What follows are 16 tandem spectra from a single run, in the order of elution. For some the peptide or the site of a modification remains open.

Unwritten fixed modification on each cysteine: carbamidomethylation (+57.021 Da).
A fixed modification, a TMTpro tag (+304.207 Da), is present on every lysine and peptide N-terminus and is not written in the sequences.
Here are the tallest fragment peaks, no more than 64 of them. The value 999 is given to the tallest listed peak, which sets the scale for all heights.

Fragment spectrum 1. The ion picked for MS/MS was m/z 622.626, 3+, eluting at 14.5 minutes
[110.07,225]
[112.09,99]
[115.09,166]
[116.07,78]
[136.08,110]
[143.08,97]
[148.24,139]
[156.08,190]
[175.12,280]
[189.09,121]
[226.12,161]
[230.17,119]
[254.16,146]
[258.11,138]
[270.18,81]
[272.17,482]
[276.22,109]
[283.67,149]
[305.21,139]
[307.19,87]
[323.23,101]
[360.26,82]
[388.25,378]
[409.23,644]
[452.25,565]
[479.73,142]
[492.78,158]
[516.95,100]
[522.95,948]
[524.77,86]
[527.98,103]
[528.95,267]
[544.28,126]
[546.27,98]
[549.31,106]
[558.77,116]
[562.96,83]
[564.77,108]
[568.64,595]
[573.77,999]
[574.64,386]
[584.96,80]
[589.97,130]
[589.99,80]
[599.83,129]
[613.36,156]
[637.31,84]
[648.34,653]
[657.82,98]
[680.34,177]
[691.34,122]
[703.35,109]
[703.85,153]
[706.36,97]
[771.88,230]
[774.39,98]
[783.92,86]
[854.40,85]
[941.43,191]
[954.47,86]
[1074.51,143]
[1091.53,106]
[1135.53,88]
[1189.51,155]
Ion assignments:
156.08 y1 +H
409.23 y3 +PR
1189.51 y10
452.25 b1 +M(ox)
549.31 b2 +P
1091.53 y10-H3PO4
546.27 y10-H3PO4++
613.36 b3-CH4SO
637.31 b9-NH3++
680.34 b10-H3PO4++
589.97 precursor-H3PO4+++
110.07 imm(H)
112.09 imm(R-NH3)
305.21 whole tag
Peptide: M(ox)PQPSSGRES(ph)PRH
Confidence: highly likely

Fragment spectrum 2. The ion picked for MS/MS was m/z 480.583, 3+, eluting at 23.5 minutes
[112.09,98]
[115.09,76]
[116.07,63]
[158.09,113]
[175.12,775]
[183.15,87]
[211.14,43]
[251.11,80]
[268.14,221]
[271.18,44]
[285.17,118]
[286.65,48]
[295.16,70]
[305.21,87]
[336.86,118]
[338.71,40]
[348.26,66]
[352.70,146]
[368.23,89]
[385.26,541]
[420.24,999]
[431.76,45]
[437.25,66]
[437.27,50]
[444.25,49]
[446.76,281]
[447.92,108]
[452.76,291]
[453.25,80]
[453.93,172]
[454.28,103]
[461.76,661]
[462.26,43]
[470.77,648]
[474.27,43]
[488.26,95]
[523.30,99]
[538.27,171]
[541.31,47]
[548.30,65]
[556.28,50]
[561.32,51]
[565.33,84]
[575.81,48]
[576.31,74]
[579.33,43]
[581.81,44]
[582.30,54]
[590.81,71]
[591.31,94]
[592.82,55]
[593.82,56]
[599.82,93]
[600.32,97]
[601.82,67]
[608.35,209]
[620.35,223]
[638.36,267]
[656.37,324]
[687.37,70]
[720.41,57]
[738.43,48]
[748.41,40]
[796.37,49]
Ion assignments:
175.12 y1 +R
385.26 y3 +PI
420.24 b1 +D
548.30 b2 +Q
352.70 b3++ +R
158.09 y1-NH3
271.18 y2-NH3
368.23 y3-NH3
454.28 y4-H3PO4
541.31 y5-H3PO4
638.36 y6-H3PO4
461.76 y8-H3PO4++
687.37 b3-NH3
447.92 precursor-H3PO4+++
183.15 PI-CO internal
211.14 PI internal
285.17 QR internal
112.09 imm(R-NH3)
305.21 whole tag
Peptide: DQRPSS(ph)PIR
Confidence: highly likely
Competing matches: DQRPS(ph)SPIR (less likely)

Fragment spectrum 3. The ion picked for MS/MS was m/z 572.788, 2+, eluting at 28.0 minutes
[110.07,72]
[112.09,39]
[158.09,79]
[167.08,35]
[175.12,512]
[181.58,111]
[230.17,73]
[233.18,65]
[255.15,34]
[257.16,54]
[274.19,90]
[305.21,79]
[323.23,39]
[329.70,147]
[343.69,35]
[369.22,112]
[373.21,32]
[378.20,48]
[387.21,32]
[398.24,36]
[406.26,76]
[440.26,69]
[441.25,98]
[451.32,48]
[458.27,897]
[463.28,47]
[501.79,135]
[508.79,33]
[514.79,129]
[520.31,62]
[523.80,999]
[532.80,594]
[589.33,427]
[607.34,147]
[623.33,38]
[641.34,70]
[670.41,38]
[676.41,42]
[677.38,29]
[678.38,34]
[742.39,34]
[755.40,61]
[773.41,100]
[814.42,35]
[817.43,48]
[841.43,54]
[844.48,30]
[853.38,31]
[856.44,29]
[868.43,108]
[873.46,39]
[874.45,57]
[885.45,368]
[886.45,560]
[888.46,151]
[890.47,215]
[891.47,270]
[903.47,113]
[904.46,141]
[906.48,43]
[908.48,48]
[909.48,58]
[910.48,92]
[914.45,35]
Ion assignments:
175.12 y1 +R
274.19 y2 +V
458.27 y4 +PS
406.26 b1 +T
463.28 b2 +G
520.31 b3 +G
158.09 y1-NH3
257.16 y2-NH3
440.26 y4-H2O
441.25 y4-NH3
641.34 y7-H3PO4
589.33 b4-H3PO4
773.41 b6-H3PO4
853.38 b6-H2O
523.80 precursor-H3PO4++
112.09 imm(R-NH3)
305.21 whole tag
Peptide: TGGS(ph)PSVR
Confidence: almost certain

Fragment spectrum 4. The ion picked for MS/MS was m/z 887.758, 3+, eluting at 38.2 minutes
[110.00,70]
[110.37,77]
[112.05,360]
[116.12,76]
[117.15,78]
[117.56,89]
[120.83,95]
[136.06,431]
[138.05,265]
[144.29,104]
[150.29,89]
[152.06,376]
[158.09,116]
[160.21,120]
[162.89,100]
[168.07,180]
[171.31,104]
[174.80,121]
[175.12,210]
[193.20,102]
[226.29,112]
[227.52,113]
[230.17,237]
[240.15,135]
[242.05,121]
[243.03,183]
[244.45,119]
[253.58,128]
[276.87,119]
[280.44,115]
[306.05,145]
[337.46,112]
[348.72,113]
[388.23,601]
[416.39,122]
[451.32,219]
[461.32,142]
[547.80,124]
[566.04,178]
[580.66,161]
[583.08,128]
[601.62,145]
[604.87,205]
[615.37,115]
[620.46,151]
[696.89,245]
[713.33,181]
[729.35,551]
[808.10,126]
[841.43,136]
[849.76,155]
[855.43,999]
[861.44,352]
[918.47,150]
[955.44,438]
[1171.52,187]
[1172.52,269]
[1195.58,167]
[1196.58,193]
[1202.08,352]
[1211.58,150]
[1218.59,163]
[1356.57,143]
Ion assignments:
175.12 y1 +R
388.23 y3 +NV
729.35 y6 +PED
955.44 y8 +PE
1171.52 y10 +SE
461.32 b1 +R
604.87 b5++
158.09 y1-NH3
696.89 b7-H3PO4++
1172.52 y10 isotope
Peptide: RKAEDS(ph)DSEPEPEDNVR
Confidence: highly likely

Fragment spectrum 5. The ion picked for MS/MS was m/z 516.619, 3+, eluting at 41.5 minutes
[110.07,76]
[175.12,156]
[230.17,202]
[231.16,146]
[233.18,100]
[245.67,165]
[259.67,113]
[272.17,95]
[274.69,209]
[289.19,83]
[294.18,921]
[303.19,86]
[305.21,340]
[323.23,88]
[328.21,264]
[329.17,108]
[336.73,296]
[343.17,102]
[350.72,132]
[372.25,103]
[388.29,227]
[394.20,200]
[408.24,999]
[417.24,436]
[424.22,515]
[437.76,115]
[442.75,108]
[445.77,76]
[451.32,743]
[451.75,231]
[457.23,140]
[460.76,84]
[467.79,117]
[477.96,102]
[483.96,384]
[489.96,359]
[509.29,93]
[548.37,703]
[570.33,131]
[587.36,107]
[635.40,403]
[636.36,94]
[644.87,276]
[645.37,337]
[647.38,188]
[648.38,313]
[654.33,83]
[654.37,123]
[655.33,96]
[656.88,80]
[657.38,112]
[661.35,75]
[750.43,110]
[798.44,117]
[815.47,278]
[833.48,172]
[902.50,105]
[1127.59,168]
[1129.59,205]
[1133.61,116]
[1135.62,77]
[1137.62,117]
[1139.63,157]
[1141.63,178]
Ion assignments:
451.32 y1 +K
548.37 y2 +P
274.69 y2++
635.40 y3 +S
750.43 y4 +D
231.16 b1++ +R
259.67 b2++ +G
343.17 b3++ +S(ph)
457.23 b5++ +ID
587.36 b3-H3PO4
294.18 b3-H3PO4++
350.72 b4-H3PO4++
815.47 b5-H3PO4
408.24 b5-H3PO4++
902.50 b6-H3PO4
451.75 b6-H3PO4++
483.96 precursor-H3PO4+++
305.21 whole tag
Peptide: RGS(ph)IDSPK
Confidence: almost certain

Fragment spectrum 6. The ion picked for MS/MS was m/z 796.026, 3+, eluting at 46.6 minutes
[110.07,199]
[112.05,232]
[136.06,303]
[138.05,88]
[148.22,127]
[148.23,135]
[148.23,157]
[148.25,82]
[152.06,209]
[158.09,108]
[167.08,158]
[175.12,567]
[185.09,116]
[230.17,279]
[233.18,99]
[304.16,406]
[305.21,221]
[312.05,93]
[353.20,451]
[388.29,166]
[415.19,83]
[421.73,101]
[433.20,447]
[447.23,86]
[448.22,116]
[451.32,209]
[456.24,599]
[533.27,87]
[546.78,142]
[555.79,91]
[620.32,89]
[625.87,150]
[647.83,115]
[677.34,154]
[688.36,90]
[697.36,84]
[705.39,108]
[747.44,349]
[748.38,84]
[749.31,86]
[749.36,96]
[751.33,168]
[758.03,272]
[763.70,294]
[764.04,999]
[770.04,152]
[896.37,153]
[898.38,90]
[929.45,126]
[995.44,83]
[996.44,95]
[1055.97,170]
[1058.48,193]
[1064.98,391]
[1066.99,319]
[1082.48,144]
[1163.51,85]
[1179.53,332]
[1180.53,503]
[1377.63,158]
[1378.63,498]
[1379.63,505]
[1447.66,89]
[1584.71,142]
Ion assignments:
175.12 y1 +R
304.16 y2 +E
433.20 y3 +E
749.31 y6 +NSD
896.37 y7 +F
995.44 y8 +V
1082.48 y9 +S
1179.53 y10 +P
1377.63 y12 +PT
705.39 b3 +ERD
353.20 b3++
421.73 b4++ +H
158.09 y1-NH3
415.19 y3-H2O
688.36 b3-NH3
456.24 b5-H3PO4++
110.07 imm(H)
305.21 whole tag
996.44 y8 isotope
Peptide: ERDHS(ph)PTPSVFNSDEER
Confidence: almost certain

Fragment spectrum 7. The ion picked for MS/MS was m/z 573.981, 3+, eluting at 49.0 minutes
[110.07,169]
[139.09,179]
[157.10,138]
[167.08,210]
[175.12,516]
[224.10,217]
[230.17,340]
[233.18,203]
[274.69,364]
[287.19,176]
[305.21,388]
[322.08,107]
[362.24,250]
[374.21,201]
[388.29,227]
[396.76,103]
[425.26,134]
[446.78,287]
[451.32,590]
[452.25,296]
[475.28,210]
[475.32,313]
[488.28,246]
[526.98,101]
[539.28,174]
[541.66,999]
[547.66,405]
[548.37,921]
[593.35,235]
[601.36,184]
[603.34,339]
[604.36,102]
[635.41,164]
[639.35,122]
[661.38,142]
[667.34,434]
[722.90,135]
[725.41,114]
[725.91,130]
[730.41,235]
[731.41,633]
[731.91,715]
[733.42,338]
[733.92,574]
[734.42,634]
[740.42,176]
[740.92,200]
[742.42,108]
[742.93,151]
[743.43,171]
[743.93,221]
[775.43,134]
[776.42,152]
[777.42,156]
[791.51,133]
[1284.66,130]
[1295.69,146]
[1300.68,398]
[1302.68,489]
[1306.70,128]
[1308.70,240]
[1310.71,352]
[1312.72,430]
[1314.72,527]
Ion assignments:
175.12 y1 +R
791.51 y4 +PSK
446.78 y5++ +T
362.24 b1 +G
1284.66 y8-NH3
488.28 b3-H3PO4
601.36 b4-H3PO4
730.41 b5-H3PO4
305.21 whole tag
Peptide: GGS(ph)LETPSKR
Confidence: highly likely

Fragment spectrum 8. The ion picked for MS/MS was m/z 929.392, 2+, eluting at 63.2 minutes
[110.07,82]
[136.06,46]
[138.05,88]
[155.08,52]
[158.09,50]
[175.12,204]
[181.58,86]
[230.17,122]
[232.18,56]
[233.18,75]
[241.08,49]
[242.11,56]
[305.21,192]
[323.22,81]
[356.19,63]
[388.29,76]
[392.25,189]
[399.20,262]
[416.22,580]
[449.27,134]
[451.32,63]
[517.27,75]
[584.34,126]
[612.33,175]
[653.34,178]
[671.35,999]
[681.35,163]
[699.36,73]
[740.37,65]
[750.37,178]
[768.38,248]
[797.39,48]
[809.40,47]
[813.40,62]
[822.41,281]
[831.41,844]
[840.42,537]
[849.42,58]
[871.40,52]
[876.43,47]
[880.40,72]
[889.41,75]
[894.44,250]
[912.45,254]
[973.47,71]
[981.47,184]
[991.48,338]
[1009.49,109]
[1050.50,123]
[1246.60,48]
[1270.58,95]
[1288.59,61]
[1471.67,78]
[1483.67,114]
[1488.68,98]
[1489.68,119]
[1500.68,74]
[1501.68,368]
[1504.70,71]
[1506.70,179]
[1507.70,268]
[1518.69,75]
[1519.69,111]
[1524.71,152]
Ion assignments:
175.12 y1 +R
416.22 y4 +PGS
517.27 y5 +T
671.35 y7 +PG
392.25 b1 +S
449.27 b2 +G
612.33 b3 +Y
699.36 b4 +S
158.09 y1-NH3
399.20 y4-NH3
653.34 y7-H2O
740.37 y8-H3PO4
797.39 y9-H3PO4
894.44 y10-H3PO4
681.35 b4-H2O
768.38 b5-H3PO4
584.34 a3
880.40 precursor-H3PO4++
242.11 PGS internal
305.21 whole tag
Peptide: SGYSS(ph)PGS(ph)PGTPGSR
Confidence: about even
Competing matches: SGYS(ph)SPGS(ph)PGTPGSR (less likely); SGYSS(ph)PGSPGT(ph)PGSR (less likely)

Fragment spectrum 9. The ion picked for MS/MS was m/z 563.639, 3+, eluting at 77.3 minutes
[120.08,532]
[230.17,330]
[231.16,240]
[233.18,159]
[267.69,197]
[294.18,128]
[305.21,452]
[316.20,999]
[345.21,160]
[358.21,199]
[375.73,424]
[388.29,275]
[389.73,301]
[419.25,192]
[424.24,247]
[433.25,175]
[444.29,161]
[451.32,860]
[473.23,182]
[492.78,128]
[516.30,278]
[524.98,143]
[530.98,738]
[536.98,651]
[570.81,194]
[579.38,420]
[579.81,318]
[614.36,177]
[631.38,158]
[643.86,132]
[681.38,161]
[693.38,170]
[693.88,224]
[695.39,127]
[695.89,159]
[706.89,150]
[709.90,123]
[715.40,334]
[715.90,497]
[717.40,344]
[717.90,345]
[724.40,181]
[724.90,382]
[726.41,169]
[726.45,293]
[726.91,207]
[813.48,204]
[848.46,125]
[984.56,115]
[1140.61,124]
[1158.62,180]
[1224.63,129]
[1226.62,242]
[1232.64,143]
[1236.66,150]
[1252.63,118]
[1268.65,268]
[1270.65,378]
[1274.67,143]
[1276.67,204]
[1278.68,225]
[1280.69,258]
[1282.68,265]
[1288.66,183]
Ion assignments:
451.32 y1 +K
579.38 y2 +Q
726.45 y3 +F
813.48 y4 +S
231.16 b1++ +R
631.38 b3-H3PO4
316.20 b3-H3PO4++
389.73 b4-H3PO4++
433.25 b5-H3PO4++
473.23 b5-H2O++
1140.61 b7-H3PO4
570.81 b7-H3PO4++
530.98 precursor-H3PO4+++
120.08 imm(F)
305.21 whole tag
Peptide: RTS(ph)FSFQK
Confidence: highly likely
Competing matches: RT(ph)SFSFQK (less likely)

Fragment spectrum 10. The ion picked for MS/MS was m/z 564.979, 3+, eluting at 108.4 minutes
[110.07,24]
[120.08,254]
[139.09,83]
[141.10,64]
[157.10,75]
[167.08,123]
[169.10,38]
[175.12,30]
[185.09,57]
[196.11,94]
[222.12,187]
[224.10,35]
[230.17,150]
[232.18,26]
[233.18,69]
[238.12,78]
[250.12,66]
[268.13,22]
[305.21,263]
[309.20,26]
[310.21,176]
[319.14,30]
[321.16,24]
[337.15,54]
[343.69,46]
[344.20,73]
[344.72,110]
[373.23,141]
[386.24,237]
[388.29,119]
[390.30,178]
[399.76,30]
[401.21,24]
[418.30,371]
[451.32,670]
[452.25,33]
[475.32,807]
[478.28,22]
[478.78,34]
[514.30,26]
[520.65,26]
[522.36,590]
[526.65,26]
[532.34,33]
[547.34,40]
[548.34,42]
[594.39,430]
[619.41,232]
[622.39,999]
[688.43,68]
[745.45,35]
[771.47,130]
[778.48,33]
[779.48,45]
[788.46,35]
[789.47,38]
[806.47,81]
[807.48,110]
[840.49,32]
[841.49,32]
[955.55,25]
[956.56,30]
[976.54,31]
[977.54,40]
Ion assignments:
451.32 y1 +K
522.36 y2 +A
619.41 y3 +P
310.21 y3++
418.30 b1 +I
475.32 b2 +G
622.39 b3 +F
806.47 b5 +PS
688.43 y4-H3PO4
344.72 y4-H3PO4++
788.46 b5-H2O
976.54 b7-H3PO4
390.30 a1
594.39 a3
778.48 a5
141.10 PA-CO internal
157.10 PS-CO internal
167.08 PS-H2O internal
169.10 PA internal
185.09 PS internal
120.08 imm(F)
305.21 whole tag
Peptide: IGFPSTS(ph)PAK
Confidence: almost certain

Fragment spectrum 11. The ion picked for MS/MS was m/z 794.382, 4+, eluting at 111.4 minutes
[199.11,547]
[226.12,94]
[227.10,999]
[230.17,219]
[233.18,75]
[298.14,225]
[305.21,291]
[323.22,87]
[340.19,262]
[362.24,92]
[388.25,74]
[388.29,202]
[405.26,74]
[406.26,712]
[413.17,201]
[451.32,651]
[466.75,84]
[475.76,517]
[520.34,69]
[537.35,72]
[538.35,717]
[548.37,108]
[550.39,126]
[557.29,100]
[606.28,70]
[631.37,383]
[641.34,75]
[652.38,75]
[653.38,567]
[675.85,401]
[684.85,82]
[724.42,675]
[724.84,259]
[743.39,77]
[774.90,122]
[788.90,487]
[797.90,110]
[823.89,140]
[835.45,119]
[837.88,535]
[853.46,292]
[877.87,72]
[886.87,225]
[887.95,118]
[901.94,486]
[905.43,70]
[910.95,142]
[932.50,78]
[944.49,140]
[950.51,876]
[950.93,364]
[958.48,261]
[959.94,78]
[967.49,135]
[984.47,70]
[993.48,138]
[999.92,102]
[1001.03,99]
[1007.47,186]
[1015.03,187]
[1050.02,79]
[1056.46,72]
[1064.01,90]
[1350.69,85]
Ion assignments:
451.32 y1 +K
538.35 y2 +S
653.38 y3 +D
724.42 y4 +A
853.46 y5 +E
950.51 y6 +P
475.76 y6++
406.26 b1 +T
631.37 b3 +PQ
606.28 b7++
886.87 b12++
999.92 b14++ +PE
1056.46 b15++ +L
520.34 y2-H2O
835.45 y5-H2O
932.50 y6-H2O
466.75 y6-H2O++
557.29 b7-H3PO4++
641.34 b9-H3PO4++
724.84 b10-H3PO4++
837.88 b12-H3PO4++
877.87 b12-H2O++
950.93 b14-H3PO4++
1007.47 b15-H3PO4++
1064.01 b16-H3PO4++
199.11 PE-CO internal
226.12 PQ internal
227.10 PE internal
298.14 PEA internal
340.19 PEL internal
413.17 PEAD internal
305.21 whole tag
Peptide: TPQPCS(ph)RPAS(ph)PEPELLPEADSK
Confidence: almost certain

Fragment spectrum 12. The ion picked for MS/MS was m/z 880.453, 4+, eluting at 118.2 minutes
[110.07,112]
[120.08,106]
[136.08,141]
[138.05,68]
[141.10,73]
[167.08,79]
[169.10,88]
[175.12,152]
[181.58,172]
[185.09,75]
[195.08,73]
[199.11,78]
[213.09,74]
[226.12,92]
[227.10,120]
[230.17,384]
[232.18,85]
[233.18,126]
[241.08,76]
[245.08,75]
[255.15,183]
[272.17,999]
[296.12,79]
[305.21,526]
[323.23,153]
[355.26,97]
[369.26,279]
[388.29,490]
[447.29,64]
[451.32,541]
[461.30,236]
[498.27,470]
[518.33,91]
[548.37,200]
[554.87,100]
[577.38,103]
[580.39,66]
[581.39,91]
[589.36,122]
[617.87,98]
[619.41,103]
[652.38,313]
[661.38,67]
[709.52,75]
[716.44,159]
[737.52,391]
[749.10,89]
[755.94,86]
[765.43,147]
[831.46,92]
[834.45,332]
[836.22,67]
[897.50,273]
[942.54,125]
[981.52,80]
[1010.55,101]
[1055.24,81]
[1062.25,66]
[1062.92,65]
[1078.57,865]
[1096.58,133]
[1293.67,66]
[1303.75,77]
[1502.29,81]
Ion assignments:
175.12 y1 +R
272.17 y2 +P
498.27 y4 +PE
737.52 b1 +K
369.26 b1++
461.30 b3++ +PS
617.87 b6++ +PSE
255.15 y2-NH3
834.45 y8-H3PO4
981.52 y9-H3PO4
1078.57 y10-H3PO4
755.94 y11-H3PO4++
897.50 y13-H3PO4++
1010.55 y15-H3PO4++
1303.75 b7-H3PO4
652.38 b7-H3PO4++
765.43 b9-H3PO4++
709.52 a1
141.10 PA-CO internal
167.08 PS-H2O internal
169.10 PA internal
185.09 PS internal
199.11 PE-CO internal
227.10 PE internal
716.44 PWK internal
942.54 PEPWK internal
120.08 imm(F)
305.21 whole tag
Peptide: KPSPSES(ph)PEPWKPFPAVS(ph)PEPR
Confidence: highly likely

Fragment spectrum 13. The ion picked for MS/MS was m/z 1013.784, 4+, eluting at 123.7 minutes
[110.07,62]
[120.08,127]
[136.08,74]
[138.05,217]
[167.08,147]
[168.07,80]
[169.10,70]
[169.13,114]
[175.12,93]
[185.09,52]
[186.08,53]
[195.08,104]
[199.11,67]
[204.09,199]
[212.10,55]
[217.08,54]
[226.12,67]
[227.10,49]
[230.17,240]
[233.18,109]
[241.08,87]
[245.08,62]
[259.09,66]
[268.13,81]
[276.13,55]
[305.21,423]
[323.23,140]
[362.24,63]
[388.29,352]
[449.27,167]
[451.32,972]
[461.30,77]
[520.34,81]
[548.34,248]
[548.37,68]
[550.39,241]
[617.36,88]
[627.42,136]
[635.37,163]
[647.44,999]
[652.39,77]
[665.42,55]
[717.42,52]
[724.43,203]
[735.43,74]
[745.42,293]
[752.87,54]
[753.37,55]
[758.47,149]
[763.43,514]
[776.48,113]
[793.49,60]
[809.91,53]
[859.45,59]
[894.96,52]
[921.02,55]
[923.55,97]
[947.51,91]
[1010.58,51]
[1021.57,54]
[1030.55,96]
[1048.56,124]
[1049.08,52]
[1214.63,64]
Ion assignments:
451.32 y1 +K
550.39 y2 +V
647.44 y3 +P
776.48 y4 +E
923.55 y5 +F
1010.58 y6 +S
362.24 b1 +G
449.27 b2 +S
548.34 b3 +V
635.37 b4 +S
763.43 b5 +Q
947.51 b7 +PS
1048.56 b8 +T
758.47 y4-H2O
617.36 b4-H2O
745.42 b5-H2O
1030.55 b8-H2O
1214.63 b10-H3PO4
921.02 b13-H3PO4++
520.34 a3
735.43 a5
167.08 PS-H2O internal
185.09 PS internal
199.11 TP internal
226.12 QP internal
227.10 EP internal
276.13 FQ internal
627.42 PPK internal
120.08 imm(F)
305.21 whole tag
Peptide: GSVSQPSTPS(ph)PPKPTGIFQTSANSSFEPVK
Confidence: highly likely

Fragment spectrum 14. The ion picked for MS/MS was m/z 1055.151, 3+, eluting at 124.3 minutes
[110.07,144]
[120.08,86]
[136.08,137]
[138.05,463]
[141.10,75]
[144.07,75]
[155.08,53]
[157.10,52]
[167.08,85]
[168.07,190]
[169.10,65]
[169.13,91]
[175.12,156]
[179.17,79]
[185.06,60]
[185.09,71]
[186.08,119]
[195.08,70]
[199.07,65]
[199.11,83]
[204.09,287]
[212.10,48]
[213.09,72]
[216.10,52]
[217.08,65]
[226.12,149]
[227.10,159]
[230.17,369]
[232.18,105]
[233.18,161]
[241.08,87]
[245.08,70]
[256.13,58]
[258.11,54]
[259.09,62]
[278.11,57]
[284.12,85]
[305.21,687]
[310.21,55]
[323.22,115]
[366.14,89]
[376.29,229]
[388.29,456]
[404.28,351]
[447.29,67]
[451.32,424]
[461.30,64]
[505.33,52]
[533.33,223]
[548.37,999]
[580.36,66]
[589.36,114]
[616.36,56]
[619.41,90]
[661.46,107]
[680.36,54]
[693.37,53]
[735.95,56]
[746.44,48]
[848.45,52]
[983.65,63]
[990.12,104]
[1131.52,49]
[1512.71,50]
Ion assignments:
451.32 y1 +K
548.37 y2 +P
661.46 y3 +L
404.28 b1 +V
533.33 b2 +E
680.36 b3 +M(ox)
616.36 b3-CH4SO
376.29 a1
505.33 a2
120.08 imm(F)
136.08 imm(Y)
305.21 whole tag
Peptide: VEM(ox)Y(ph)S(ph)GSDDDDDFNKLPK
Confidence: less likely
Competing matches: VEM(ox)YS(ph)GS(ph)DDDDDFNKLPK (less likely); VEM(ox)Y(ph)SGS(ph)DDDDDFNKLPK (less likely)

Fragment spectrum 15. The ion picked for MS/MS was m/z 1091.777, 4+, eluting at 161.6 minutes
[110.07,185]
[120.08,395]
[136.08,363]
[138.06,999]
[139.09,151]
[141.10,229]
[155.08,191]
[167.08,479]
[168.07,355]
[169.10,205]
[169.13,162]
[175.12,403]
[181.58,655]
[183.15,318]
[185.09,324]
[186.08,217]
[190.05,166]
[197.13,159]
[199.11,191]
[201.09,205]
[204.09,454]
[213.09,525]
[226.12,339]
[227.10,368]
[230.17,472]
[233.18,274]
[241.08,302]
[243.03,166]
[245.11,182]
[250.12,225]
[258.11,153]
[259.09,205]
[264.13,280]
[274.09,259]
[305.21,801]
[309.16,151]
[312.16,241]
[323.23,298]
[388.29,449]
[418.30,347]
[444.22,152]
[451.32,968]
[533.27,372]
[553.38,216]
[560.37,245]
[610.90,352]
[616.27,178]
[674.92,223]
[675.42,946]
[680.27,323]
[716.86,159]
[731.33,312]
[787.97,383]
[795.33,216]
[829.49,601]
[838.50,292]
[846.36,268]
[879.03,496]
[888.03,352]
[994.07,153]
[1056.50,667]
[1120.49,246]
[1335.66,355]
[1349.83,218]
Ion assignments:
175.12 y1 +R
533.27 y4 +TQE
795.33 y6 +M(ox)D
1120.49 y9 +PID
418.30 b1 +L
560.37 b3 +AA
553.38 b5++ +LK
610.90 b6++ +D
1349.83 b7 +E
675.42 b7++
787.97 b9++ +PQ
838.50 b10++ +T
888.03 b11++ +V
994.07 b13++ +PD
731.33 y6-CH4SO
846.36 y7-CH4SO
1056.50 y9-CH4SO
829.49 b10-H2O++
879.03 b11-H2O++
312.16 VPD internal
120.08 imm(F)
305.21 whole tag
Peptide: LAALKDEPQTVPDVPSFGES(ph)PPLS(ph)PIDM(ox)DTQER
Confidence: more likely than not
Competing matches: LAALKDEPQTVPDVPS(ph)FGESPPLS(ph)PIDM(ox)DTQER (less likely); LAALKDEPQTVPDVPS(ph)FGES(ph)PPLSPIDM(ox)DTQER (less likely)

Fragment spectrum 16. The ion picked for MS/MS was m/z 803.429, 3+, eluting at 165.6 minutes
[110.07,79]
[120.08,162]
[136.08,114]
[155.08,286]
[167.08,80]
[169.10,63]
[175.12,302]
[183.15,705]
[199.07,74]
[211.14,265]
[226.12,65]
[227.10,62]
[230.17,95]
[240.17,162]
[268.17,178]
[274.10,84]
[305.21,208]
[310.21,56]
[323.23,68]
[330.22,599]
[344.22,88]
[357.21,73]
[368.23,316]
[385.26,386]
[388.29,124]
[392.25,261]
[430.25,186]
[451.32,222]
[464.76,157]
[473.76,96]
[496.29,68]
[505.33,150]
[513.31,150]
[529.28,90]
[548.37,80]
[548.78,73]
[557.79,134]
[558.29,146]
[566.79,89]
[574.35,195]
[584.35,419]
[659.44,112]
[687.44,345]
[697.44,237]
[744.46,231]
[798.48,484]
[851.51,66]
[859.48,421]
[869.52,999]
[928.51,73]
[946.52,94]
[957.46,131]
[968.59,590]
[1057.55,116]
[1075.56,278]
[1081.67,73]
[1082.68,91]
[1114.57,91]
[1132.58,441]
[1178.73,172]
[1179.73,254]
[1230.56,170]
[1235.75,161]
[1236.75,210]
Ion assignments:
175.12 y1 +R
385.26 y3 +PL
513.31 y4 +Q
584.35 y5 +A
697.44 y6 +L
798.48 y7 +T
869.52 y8 +A
968.59 y9 +V
1081.67 y10 +I
1178.73 y11 +P
1235.75 y12 +G
392.25 b1 +S
505.33 b2 +I
957.46 b6
1230.56 b9 +SEG
368.23 y3-NH3
496.29 y4-NH3
851.51 y8-H2O
574.35 b3-H3PO4
687.44 b4-H3PO4
744.46 b5-H3PO4
859.48 b6-H3PO4
946.52 b7-H3PO4
1075.56 b8-H3PO4
1132.58 b9-H3PO4
155.08 GP internal
183.15 PI-CO internal
211.14 PI internal
226.12 QP internal
268.17 GPI internal
274.10 SEG internal
310.21 PIV internal
357.21 ATLA internal
305.21 whole tag
1082.68 y10 isotope
1236.75 y12 isotope
Peptide: SIS(ph)LGDSEGPIVATLAQPLR
Confidence: almost certain

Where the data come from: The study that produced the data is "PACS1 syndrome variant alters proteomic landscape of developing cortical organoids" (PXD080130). Sample source (organism): Homo sapiens. Sample conditions: material: cortical organoids. The peptides result from digestion with trypsin. For these measurements the instrument was Orbitrap Fusion Lumos and fragmentation was done by HCD.